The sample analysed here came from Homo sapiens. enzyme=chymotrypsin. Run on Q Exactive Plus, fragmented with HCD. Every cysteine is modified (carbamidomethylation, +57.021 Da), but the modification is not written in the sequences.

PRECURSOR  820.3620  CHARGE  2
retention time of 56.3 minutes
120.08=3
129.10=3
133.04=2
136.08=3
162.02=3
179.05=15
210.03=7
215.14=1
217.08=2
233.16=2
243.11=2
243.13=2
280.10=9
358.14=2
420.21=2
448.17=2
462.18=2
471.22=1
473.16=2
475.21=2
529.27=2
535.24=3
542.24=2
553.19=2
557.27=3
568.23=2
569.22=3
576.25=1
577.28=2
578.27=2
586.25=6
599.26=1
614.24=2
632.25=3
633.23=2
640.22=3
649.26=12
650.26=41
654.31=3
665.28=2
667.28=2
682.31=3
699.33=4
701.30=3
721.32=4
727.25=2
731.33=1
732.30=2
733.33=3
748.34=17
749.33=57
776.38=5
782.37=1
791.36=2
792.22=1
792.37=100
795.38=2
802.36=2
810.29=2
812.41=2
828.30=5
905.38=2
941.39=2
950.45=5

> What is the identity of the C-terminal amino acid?
The residue is cysteine (C).

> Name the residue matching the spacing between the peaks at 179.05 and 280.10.
It works out to 101.05, which fits threonine (T) (residue mass 101.05).

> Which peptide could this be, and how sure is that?
LDDNQIITSSGDTTC, very strong, 99%

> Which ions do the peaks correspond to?
immonium C(cam) 133.04 | y1 179.05 | y2 280.10 | y5 553.19 | b5-H2O 568.23 | b5-NH3 569.22 | b5 586.25 | y6 640.22 | b6-NH3 682.31 | b6 699.33 | y7 727.25 | b7-NH3 795.38 | y8-H2O 810.29 | b7 812.41 | y8 828.30 | y9 941.39